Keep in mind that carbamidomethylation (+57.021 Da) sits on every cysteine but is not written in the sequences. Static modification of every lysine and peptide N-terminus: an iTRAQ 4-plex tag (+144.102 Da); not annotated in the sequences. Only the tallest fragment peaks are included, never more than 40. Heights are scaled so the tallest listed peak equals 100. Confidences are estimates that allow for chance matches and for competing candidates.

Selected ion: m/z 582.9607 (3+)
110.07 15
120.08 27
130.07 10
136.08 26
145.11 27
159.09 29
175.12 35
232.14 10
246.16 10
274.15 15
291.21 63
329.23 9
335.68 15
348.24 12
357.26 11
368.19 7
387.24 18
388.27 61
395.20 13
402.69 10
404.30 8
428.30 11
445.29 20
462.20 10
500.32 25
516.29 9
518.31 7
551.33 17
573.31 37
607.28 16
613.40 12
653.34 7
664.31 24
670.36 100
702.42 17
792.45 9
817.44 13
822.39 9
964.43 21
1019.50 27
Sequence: SYPDGWNLPGGGVQR
Assignment confidence: 0.99
Mass error: -0.3 ppm; Matched intensity: 46%; Bond coverage: 9 of 14; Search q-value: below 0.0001; Taxon: Mus musculus; Order not fixed by the main ion series: P3-D4, W6-N7, G11-Q14
Identified fragments: 136.08 [imm Y] | 145.11 [whole tag] | 159.09 [imm W] | 175.12 [y1+] | 232.14 [b1+] | 335.68 [y7++] | 368.19 [int(PGGGV)] | 395.20 [b2+] | 516.29 [y5+] | 573.31 [y6+] | 607.28 [b4+] | 653.34 [y7-NH3+] | 664.31 [b5+] | 670.36 [y7+] | 964.43 [b7+]

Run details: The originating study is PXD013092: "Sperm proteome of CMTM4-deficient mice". Species sampled: Mus musculus. Sample conditions: material: sperm; itraq mix: Cmtm4 knockout and wild type. The proteins underwent trypsin digestion. Measurements were performed with Q Exactive as the instrument.